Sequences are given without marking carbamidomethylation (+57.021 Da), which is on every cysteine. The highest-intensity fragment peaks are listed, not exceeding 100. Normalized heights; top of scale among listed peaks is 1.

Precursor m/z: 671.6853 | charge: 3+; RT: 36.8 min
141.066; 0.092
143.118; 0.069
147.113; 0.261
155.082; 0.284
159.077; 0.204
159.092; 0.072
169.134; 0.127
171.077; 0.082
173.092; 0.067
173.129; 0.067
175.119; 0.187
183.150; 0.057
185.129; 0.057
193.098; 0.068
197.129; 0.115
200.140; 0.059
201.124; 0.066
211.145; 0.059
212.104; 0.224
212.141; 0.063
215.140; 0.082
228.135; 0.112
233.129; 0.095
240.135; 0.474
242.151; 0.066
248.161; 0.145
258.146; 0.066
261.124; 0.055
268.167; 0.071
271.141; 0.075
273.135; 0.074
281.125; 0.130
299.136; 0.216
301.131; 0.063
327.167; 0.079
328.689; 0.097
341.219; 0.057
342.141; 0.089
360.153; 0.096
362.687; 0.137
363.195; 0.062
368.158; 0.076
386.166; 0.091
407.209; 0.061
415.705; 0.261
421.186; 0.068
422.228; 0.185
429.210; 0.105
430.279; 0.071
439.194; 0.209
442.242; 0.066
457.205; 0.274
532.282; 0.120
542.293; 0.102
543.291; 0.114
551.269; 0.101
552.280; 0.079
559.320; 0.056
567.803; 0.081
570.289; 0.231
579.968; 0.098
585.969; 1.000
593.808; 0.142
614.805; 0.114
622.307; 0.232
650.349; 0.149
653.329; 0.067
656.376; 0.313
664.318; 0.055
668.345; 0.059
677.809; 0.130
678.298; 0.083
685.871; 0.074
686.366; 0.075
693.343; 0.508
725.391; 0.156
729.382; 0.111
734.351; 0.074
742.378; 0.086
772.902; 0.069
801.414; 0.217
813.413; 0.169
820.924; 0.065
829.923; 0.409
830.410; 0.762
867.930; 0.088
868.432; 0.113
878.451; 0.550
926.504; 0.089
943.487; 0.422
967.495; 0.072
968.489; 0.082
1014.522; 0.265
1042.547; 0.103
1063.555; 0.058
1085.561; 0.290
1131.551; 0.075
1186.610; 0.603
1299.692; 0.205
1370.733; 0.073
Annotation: y1 +K at 147.11 | y2 +T at 248.16 | y4 +SS at 422.23 | y5 +E at 551.27 | y6 +A at 622.31 | y7 +A at 693.34 | y8 +H at 830.41 | y8++ at 415.71 | y9 +L at 943.49 | y10 +A at 1014.52 | y11 +A at 1085.56 | y12 +T at 1186.61 | y12++ at 593.81 | y13 +I at 1299.69 | y13++ at 650.35 | y14 +A at 1370.73 | y14++ at 685.87 | y15++ +S at 729.38 | y16++ +S at 772.90 | y17++ +G at 801.41 | y18++ +G at 829.92 | y19++ +P at 878.45 | y19+++ at 585.97 | b2 +AS at 159.08 | b3 +V at 258.15 | y18-H2O++ at 820.92 | b2-H2O at 141.07 | b3-H2O at 240.14 | int PG at 155.08 | int VP-CO at 169.13 | int TA at 173.09 | int AI at 185.13 | int VP at 197.13 | int PGG at 212.10 | int IT at 215.14 | int PGGS at 299.14 | int PGGSS at 386.17 | int PGGSSA at 457.21 | y14++ isotope at 686.37
Top hit: ASVPGGSSAITAALHAAESSTK
Confidence in the match: very strong
PTMs: none
Theoretical neutral mass: 2012.0174 Da
Error: +8.2 ppm
Bonds covered: 19 of 21
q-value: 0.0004
Termini: one end was not made by the enzyme
Order not shown by the fragments: A1-S2

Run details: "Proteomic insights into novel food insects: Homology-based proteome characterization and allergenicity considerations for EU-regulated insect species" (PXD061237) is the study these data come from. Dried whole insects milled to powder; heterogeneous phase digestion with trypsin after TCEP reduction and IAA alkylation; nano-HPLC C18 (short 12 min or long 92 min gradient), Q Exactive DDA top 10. Conditions of this sample: material: dried whole insect powder. The sample was digested using trypsin. Run on Q Exactive HF.